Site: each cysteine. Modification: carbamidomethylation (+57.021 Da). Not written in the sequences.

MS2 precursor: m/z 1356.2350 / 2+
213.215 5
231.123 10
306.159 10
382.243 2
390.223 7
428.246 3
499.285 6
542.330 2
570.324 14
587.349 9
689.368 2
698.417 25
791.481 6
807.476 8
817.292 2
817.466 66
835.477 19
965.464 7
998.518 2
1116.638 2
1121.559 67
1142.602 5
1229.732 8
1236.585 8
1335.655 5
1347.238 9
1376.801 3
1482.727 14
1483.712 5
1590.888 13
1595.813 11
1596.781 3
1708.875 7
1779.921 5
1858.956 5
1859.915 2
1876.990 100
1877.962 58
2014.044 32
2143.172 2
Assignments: nothing assigned
Possible peptides: unidentified
Measured neutral mass: 2710.455 Da

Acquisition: Sampled organism(s): Hyphomicrobium sp. MC8b. The sample: strain: MC8b; material: cells; medium: mineral minimal medium; time: exponential phase; genome: PRJEB40967. The proteins underwent trypsin digestion. Mass spectrometer: Q Exactive HF.